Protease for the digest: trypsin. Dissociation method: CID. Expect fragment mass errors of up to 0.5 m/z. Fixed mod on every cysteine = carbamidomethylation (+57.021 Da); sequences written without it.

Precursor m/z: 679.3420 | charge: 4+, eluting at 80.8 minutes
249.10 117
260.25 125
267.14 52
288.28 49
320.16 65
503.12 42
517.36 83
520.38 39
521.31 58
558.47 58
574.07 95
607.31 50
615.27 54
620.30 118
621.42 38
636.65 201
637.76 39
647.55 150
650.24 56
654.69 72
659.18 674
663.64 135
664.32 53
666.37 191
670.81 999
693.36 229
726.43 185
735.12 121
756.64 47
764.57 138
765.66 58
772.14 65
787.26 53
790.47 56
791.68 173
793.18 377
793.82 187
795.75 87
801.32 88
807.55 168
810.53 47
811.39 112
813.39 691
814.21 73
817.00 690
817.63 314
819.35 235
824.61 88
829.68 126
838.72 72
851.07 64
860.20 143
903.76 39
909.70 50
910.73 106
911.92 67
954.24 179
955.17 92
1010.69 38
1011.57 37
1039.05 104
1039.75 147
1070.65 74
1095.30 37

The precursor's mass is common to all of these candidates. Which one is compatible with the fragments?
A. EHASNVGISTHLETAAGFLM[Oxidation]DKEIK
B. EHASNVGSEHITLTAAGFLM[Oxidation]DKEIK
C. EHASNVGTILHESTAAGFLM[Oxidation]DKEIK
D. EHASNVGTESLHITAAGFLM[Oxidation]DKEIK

A (EHASNVGISTHLETAAGFLM[Oxidation]DKEIK). Number of matched b and y ions: 24 for A, 16 for B, 18 for C and 17 for D.

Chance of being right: 99%
Fragment assignments: 260.25: y2 | 517.36: y4 | 520.38: y8²⁺ | 670.81: y12²⁺ | 735.12: y13²⁺ | 791.68: y14²⁺ | 860.20: y15²⁺ | 910.73: y16²⁺ | 954.24: y17²⁺ | 636.65: y17³⁺ | 1010.69: y18²⁺ | 1039.05: y19²⁺ | 693.36: y19³⁺ | 793.18: y22³⁺ | 817.00: y23³⁺ | 267.14: b2 | 819.35: b23³⁺ | 249.10: b2-H2O | 521.31: b5-H2O | 790.47: b8-H2O | 829.68: b17-H2O²⁺ | 620.30: b6-H2O or y11²⁺